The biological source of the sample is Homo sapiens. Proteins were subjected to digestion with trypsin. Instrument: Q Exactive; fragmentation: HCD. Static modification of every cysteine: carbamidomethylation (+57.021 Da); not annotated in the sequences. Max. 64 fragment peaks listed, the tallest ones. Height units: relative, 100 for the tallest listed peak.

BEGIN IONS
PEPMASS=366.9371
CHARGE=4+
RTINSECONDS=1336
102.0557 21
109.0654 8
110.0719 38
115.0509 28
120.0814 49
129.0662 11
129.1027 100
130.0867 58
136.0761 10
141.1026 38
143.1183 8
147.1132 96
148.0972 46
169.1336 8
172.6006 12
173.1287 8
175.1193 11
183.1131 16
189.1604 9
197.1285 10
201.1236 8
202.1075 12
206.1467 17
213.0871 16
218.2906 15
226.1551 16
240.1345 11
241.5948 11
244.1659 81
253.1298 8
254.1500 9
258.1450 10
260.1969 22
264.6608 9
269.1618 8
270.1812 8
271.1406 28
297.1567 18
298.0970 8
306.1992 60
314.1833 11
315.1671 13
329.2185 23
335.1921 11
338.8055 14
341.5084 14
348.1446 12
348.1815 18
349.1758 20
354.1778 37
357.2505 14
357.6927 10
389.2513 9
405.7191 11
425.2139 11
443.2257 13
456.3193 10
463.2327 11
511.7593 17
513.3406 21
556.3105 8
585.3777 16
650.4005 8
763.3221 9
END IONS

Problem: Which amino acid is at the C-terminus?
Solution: That is lysine (K).

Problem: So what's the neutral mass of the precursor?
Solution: The expression (m/z − 1.00728) × 4 evaluates to 1463.719 Da.

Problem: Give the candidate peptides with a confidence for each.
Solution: {"EK[GG]APDCHGPVLK": 0.99}

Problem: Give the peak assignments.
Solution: 102.06 (a1), 110.07 (imm. H), 129.10 (y1-H2O), 130.09 (y1-NH3), 147.11 (y1), 254.15 (internal-GPV), 260.20 (y2), 341.51 (y9 3+), 354.18 (b2-H2O), 405.72 (y7 2+), 425.21 (b3-H2O), 443.23 (b3), 456.32 (y4), 463.23 (y8 2+), 511.76 (y9 2+), 513.34 (y5), 650.40 (y6)

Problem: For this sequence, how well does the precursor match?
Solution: +0.1 ppm, based on a calculated m/z of 366.9371.

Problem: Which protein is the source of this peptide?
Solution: Leucine-rich repeat-containing protein 42 (LRRC42, Q9Y546), residues 368 to 379.